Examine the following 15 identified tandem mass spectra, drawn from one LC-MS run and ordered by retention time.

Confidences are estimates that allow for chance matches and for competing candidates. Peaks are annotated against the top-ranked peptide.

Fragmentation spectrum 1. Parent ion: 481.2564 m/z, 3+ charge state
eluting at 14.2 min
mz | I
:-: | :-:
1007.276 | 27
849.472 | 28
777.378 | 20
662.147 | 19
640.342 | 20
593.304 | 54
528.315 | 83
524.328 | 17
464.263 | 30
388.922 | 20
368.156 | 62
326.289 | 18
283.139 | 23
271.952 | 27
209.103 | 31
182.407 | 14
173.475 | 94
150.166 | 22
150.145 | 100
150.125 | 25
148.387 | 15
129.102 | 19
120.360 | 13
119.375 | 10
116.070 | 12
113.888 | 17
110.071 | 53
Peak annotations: y5+ 528.32; y8+ 849.47; b2+ 209.10; b5+ 464.26; b6+ 593.30; b8+ 777.38; y1-H2O+ 129.10; PAN internal 283.14; immonium H 110.07
Proposed sequence: HAVGVEPSHPANVK
Estimated probability: 0.90

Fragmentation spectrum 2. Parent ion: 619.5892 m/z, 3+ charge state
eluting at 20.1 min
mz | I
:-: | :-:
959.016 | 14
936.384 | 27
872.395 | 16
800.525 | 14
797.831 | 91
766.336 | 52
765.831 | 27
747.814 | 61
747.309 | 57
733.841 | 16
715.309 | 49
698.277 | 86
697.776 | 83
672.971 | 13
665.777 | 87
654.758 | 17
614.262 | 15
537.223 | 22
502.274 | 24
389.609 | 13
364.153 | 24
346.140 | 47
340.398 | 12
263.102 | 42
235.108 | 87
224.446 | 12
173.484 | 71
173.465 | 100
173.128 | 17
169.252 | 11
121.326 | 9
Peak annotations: y4+ 502.27; y8+ 936.38; y9++ 537.22; y12++ 697.78; y13++ 747.31; y14++ 797.83; b2+ 263.10; b3+ 364.15; y12-CH4SO++ 665.78; y13-CH4SO++ 715.31; y14-CH4SO++ 765.83; b3-H2O+ 346.14; a2+ 235.11; y12++ isotope 698.28; y13++ isotope 747.81
Proposed sequence: DFTVSSM(ox)HGDM(ox)DQAQR
Estimated probability: 0.90

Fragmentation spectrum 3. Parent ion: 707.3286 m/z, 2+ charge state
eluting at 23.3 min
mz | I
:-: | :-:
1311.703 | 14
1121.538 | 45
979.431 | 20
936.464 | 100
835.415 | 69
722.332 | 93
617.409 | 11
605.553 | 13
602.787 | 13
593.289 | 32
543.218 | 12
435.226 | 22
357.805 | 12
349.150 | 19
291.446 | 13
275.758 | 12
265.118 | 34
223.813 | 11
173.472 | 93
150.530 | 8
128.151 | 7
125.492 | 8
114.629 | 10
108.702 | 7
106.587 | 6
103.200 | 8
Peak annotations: y5+ 593.29; y6+ 722.33; y7+ 835.42; y8+ 936.46; y10+ 1121.54; a2+ 265.12; YGQ internal 349.15
Proposed sequence: EYGQTIETDTTR
Estimated probability: 0.90

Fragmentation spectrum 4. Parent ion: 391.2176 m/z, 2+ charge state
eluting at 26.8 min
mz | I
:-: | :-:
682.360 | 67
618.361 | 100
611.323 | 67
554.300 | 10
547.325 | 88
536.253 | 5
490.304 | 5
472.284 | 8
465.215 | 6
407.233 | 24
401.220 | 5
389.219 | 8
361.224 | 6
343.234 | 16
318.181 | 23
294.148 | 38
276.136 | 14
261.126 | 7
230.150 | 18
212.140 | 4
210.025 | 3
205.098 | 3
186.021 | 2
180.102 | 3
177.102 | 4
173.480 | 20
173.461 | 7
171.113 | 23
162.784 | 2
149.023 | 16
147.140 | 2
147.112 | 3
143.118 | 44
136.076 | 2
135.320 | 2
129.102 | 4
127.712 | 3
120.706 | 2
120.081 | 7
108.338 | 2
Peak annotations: y1+ 147.11; y2+ 294.15; y3+ 407.23; y4+ 554.30; y5+ 611.32; y6+ 682.36; b2+ 171.11; y1-H2O+ 129.10; y2-CH4SO+ 230.15; y2-H2O+ 276.14; y3-CH4SO+ 343.23; y3-H2O+ 389.22; y4-CH4SO+ 490.30; y5-CH4SO+ 547.33; y6-CH4SO+ 618.36; a2+ 143.12; GF-CO internal 177.10; GF internal 205.10; LM(ox) internal 261.13; GFL internal 318.18; GFLM(ox) internal 465.22; immonium F 120.08
Proposed sequence: VAGFLM(ox)K
Estimated probability: 0.99

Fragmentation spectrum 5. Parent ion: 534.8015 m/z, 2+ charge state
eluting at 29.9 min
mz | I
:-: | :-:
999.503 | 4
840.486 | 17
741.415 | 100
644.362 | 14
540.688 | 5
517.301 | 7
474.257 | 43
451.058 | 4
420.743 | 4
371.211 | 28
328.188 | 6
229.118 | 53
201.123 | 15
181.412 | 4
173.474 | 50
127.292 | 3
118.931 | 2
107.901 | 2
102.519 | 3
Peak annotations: y4+ 474.26; y6+ 644.36; y7+ 741.42; y7++ 371.21; y8+ 840.49; y8++ 420.74; b2+ 229.12; b3+ 328.19; a2+ 201.12
Proposed sequence: VEVPAVPTEK
Estimated probability: 0.90

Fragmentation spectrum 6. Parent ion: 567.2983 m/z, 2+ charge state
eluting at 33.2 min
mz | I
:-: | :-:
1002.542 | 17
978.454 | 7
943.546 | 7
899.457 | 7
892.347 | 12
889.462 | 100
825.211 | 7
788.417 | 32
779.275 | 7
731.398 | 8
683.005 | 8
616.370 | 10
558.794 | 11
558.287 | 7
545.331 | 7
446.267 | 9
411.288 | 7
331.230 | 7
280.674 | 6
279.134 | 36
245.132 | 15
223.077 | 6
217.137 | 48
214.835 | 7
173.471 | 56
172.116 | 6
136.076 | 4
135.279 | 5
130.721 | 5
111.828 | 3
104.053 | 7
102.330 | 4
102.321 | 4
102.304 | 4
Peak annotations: y3+ 331.23; y4+ 446.27; y5+ 545.33; y6+ 616.37; y7+ 731.40; y8+ 788.42; y9+ 889.46; y10+ 1002.54; b2+ 245.13; a2+ 217.14; precursor-H2O++ 558.29; precursor-NH3++ 558.79; immonium M 104.05
Proposed sequence: MLTGDAVDIAK
Estimated probability: 0.99

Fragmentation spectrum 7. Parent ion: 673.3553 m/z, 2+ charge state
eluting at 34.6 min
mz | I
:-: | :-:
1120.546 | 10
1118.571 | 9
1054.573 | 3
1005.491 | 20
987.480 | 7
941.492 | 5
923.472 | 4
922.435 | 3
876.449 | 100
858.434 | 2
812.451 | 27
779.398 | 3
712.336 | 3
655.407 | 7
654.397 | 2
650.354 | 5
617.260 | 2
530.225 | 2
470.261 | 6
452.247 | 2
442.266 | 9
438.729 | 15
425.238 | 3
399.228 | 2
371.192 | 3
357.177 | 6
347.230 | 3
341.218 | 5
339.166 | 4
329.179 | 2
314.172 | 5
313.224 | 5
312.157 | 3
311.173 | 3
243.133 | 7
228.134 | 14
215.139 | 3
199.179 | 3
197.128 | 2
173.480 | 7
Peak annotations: y3+ 347.23; y6+ 650.35; y7+ 779.40; y8+ 876.45; y8++ 438.73; y9+ 1005.49; y10+ 1118.57; b3+ 228.13; b4+ 341.22; b5+ 470.26; y8-CH4SO+ 812.45; y8-H2O+ 858.43; y9-CH4SO+ 941.49; y9-H2O+ 987.48; y10-CH4SO+ 1054.57; b5-H2O+ 452.25; a4+ 313.22; a5+ 442.27; LE-CO internal 215.14; LE internal 243.13; PEGM(ox)V internal 530.23; PEGM(ox)VS internal 617.26
Proposed sequence: AGVLEPEGM(ox)VSIK
Estimated probability: 0.99

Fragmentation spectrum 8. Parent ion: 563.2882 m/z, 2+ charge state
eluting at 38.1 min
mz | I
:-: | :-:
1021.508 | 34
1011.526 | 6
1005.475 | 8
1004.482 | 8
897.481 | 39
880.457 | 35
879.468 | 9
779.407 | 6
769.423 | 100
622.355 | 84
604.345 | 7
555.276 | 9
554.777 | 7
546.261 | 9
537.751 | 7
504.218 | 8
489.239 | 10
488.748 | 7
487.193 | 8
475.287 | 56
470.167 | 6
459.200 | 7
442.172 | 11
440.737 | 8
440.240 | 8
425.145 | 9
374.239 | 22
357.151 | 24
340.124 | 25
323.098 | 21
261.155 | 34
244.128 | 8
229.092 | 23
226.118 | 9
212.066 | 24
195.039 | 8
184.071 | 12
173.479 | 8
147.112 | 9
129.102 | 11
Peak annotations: y1+ 147.11; y2+ 261.16; y3+ 374.24; y4+ 475.29; y5+ 622.36; y6+ 769.42; y7+ 897.48; y8+ 1011.53; b2+ 229.09; b3+ 357.15; b4+ 504.22; y1-H2O+ 129.10; y2-NH3+ 244.13; y5-H2O+ 604.35; y7-H2O+ 879.47; y7-NH3+ 880.46; y7-H2O++ 440.24; b2-NH3+ 212.07; b3-NH3+ 340.12; b4-NH3+ 487.19; precursor-NH3++ 554.78; y7-H2O++ isotope 440.74; precursor-NH3++ isotope 555.28
Proposed sequence: NNQFFTLNK
Estimated probability: 0.99

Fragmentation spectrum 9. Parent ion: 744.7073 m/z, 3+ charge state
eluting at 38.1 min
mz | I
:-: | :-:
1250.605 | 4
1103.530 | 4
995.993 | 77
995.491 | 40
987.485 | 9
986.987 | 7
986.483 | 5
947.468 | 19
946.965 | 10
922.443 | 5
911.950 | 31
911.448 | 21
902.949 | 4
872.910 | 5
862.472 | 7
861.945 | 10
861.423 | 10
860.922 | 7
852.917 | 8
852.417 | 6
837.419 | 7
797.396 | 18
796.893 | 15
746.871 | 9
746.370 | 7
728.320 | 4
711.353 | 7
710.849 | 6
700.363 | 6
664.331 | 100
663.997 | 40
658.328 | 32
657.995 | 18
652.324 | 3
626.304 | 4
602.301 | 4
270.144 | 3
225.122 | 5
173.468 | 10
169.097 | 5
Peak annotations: y7+ 700.36; y8+ 837.42; y10+ 1103.53; y13++ 710.85; y14++ 746.37; y15++ 796.89; y16++ 860.92; y17++ 911.45; y18++ 946.97; y19++ 995.49; y19+++ 664.00; y16-NH3++ 852.42; y19-H2O++ 986.48; y19-NH3++ 986.99; b2-H2O+ 225.12; PAT internal 270.14; y13++ isotope 711.35; y14++ isotope 746.87; y15++ isotope 797.40; y16-NH3++ isotope 852.92; y16++ isotope 861.42; y17++ isotope 911.95; y18++ isotope 947.47; y19-NH3++ isotope 987.49; y19++ isotope 995.99
Proposed sequence: (ac)-SIPATQTAAVFHEHGGPENVK
Estimated probability: 0.99

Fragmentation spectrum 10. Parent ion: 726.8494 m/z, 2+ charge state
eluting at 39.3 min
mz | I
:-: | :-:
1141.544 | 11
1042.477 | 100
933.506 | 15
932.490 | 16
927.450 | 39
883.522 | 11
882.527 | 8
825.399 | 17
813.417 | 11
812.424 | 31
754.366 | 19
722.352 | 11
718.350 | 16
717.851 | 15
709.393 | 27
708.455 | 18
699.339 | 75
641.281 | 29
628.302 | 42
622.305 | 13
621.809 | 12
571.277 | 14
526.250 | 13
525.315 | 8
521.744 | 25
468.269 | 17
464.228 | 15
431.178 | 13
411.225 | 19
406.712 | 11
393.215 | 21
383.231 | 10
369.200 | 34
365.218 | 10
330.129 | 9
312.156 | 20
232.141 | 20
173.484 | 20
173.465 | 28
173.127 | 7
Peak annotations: y2+ 232.14; y3+ 369.20; y4+ 468.27; y5+ 628.30; y6+ 699.34; y7+ 812.42; y7++ 406.71; y8+ 927.45; y8++ 464.23; y9+ 1042.48; y9++ 521.74; y10+ 1141.54; y10++ 571.28; y11++ 621.81; b3+ 312.16; b4+ 411.23; b5+ 526.25; b6+ 641.28; b7+ 754.37; b8+ 825.40; b4-H2O+ 393.22; a4+ 383.23; precursor-H2O++ 717.85; VDD internal 330.13; TVDD internal 431.18; precursor-H2O++ isotope 718.35
Proposed sequence: (pyro)-QVTVDDLAC(cam)VHGR
Estimated probability: 0.99

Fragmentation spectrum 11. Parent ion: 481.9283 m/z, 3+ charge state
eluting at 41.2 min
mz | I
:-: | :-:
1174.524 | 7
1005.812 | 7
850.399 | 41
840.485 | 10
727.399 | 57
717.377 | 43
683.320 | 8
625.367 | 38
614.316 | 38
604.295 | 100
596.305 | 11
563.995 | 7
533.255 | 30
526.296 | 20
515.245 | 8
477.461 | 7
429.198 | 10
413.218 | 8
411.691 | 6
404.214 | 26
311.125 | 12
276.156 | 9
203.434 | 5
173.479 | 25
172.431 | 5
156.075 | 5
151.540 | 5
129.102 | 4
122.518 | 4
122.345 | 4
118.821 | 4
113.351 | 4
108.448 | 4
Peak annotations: y2+ 276.16; y4+ 404.21; y5+ 533.26; y6+ 604.30; y7+ 717.38; b6+ 614.32; b7+ 727.40; b8+ 840.49; y1-H2O+ 129.10; y5-H2O+ 515.25; b6-H2O+ 596.31; DLEA internal 429.20
Proposed sequence: GKDLEALIAEGAEK
Estimated probability: 0.90

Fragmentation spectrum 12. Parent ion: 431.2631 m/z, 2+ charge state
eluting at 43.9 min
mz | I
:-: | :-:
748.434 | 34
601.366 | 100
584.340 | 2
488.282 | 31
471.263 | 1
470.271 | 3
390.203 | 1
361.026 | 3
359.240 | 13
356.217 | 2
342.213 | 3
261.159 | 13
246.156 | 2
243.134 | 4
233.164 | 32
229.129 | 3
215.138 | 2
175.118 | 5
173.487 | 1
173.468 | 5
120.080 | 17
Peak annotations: y1+ 175.12; y2+ 246.16; y3+ 359.24; y4+ 488.28; y5+ 601.37; y6+ 748.43; b2+ 261.16; y2-NH3+ 229.13; y3-NH3+ 342.21; y4-H2O+ 470.27; y5-NH3+ 584.34; a2+ 233.16; LE-CO internal 215.14; LE internal 243.13; LEI internal 356.22; FLE internal 390.20; immonium F 120.08
Proposed sequence: LFLEIAR
Estimated probability: 0.99

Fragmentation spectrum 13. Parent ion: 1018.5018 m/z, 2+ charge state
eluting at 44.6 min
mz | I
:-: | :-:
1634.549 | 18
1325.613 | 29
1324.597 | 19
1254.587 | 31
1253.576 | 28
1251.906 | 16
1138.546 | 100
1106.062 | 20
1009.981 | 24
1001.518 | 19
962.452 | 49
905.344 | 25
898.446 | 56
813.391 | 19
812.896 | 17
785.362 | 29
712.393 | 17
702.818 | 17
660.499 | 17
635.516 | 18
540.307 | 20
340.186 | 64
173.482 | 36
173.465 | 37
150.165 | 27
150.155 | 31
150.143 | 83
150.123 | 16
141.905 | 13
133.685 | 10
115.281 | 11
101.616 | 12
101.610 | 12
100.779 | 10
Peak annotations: y6+ 813.39; y9+ 1138.55; y10+ 1253.58; y11+ 1324.60; b3+ 340.19; b5+ 540.31; b7+ 712.39; b9+ 898.45; precursor-NH3++ 1009.98; y10+ isotope 1254.59
Proposed sequence: IPEISTAADPEVC(cam)YETLK
Estimated probability: 0.90

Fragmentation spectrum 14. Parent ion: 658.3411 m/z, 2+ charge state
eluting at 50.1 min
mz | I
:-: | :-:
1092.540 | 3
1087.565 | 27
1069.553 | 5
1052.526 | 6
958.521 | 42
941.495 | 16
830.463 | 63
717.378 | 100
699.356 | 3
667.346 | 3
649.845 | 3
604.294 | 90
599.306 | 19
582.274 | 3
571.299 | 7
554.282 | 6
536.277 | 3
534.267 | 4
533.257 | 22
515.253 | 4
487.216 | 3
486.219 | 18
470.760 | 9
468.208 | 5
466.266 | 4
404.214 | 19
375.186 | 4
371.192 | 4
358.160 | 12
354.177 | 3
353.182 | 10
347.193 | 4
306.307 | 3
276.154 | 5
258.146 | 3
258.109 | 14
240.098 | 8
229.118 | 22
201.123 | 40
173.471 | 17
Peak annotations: y2+ 276.15; y3+ 347.19; y4+ 404.21; y5+ 533.26; y6+ 604.29; y7+ 717.38; y8+ 830.46; y9+ 958.52; y10+ 1087.57; b2+ 229.12; b3+ 358.16; b4+ 486.22; b5+ 599.31; y2-H2O+ 258.15; y9-NH3+ 941.50; y9-H2O++ 470.76; y10-H2O+ 1069.55; b4-H2O+ 468.21; b5-NH3+ 582.27; a2+ 201.12; EQ-H2O internal 240.10; EQ internal 258.11; LEQ-H2O internal 353.18; LEQ internal 371.19
Proposed sequence: DLEQLIAEGAEK
Estimated probability: 0.99

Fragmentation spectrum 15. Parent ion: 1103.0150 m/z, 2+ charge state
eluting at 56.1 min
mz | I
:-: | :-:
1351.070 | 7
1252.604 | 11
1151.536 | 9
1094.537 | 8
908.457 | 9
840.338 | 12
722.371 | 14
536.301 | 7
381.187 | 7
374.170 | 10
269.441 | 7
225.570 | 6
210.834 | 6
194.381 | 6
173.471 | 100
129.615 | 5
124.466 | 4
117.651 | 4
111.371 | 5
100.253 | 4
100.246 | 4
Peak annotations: y4+ 536.30; y6+ 722.37; y8+ 908.46; y10+ 1151.54; y11+ 1252.60; b7+ 840.34; PFE internal 374.17
Proposed sequence: YPFESTDLTNESVGEFLEK
Estimated probability: 0.90

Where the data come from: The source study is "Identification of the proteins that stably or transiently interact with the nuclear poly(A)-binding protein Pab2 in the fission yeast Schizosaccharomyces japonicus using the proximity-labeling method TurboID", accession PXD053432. The origin of the sample is Schizosaccharomyces japonicus. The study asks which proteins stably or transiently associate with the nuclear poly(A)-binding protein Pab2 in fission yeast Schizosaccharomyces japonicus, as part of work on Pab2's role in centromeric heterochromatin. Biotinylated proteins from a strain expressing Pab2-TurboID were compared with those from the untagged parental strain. For digestion, trypsin was used. Fragmentation: HCD; instrument: Orbitrap Fusion.